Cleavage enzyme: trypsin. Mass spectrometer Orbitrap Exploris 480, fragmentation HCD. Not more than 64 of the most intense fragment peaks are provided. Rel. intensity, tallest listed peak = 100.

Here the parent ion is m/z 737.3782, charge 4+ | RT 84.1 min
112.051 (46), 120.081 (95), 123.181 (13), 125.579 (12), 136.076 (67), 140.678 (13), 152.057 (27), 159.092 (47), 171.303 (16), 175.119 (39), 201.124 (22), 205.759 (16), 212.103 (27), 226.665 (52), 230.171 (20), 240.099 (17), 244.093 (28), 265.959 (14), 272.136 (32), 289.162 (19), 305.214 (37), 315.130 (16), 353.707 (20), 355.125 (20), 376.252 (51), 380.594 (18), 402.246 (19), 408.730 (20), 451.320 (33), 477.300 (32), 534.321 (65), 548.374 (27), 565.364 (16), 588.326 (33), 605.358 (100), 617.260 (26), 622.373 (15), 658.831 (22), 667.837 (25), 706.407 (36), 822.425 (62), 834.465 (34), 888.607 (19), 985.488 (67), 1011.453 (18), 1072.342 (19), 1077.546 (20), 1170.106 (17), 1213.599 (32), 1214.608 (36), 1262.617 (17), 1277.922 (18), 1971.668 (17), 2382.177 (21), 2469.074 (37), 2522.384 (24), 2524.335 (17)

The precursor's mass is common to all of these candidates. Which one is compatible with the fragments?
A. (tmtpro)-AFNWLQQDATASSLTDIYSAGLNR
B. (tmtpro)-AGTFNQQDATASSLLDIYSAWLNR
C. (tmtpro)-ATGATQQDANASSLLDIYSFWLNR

C, i.e. (tmtpro)-ATGATQQDANASSLLDIYSFWLNR.

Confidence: 0.99
Peak identities: 120.081 Imm-F; 136.076 Imm-Y; 159.092 Imm-W; 175.119 y1; 201.124 SL internal; 244.093 QD internal; 272.136 y2-NH3; 289.162 y2; 305.214 intact tag; 315.130 QDA internal; 376.252 b1; 402.246 y3; 477.300 b2; 534.321 b3; 588.326 y4; 605.358 b4; 706.407 b5; 822.425 y6; 834.465 b6; 985.488 y7; 1077.546 b8; 1213.599 y9; 1214.608 y9 iso1